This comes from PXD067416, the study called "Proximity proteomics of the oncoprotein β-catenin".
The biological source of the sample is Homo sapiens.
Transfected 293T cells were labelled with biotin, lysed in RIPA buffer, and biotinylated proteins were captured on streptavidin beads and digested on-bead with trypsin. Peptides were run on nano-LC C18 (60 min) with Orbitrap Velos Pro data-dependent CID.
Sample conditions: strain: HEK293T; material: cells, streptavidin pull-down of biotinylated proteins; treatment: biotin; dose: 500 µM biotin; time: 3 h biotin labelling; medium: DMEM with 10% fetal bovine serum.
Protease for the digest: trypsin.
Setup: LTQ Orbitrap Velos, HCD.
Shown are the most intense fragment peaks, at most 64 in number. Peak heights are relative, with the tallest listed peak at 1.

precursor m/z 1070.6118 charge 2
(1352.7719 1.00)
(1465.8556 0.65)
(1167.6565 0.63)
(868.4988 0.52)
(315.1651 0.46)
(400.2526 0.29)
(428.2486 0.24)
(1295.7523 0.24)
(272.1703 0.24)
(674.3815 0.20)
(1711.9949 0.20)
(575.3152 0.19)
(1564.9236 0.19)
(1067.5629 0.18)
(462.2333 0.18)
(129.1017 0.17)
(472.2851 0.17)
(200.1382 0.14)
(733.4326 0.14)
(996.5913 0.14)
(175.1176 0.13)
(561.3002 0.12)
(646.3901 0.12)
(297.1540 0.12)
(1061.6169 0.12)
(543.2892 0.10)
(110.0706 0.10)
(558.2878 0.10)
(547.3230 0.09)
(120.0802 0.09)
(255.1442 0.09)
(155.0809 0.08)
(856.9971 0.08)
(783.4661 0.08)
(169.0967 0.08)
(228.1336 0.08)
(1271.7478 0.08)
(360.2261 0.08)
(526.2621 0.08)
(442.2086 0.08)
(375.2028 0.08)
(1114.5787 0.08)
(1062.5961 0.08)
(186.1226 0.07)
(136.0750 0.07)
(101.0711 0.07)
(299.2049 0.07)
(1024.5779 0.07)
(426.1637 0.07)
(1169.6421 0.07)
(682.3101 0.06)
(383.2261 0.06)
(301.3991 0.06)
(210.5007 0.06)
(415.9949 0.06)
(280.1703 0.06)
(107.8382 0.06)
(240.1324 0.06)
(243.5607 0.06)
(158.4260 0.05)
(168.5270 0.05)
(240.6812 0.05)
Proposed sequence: LSNIFVIGKGNKPWISLPR isolated at M+1 [strong]
Formula: C101H163N27O24 | Monoisotopic mass: 2138.2364 Da | Matched intensity: 74%
Peak annotations:
- y(1), 175.1176
- y(2), 272.1703
- y(4), 472.2851
- y(7), 868.4988
- y(8), 996.5913
- y(10), 1167.6565
- y(11), 1295.7523
- y(12), 1352.7719
- y(13), 1465.8556
- y(13)++, 733.4326
- y(14), 1564.9236
- y(15), 1711.9949
- b(3), 315.1651
- b(4), 428.2486
- b(5), 575.3152
- b(6), 674.3815
- b(12), 1271.7478
- y(2)-NH3, 255.1442
- b(3)-H2O, 297.1540
- b(5)-NH3, 558.2878
- a(4), 400.2526
- a(5), 547.3230
- a(6), 646.3901
- GK internal, 186.1226
- NI-CO internal, 200.1382
- NI internal, 228.1336
- IGK internal, 299.2049
- IFV internal, 360.2261
- NIF internal, 375.2028
- SNIF internal, 462.2333
- F immonium, 120.0802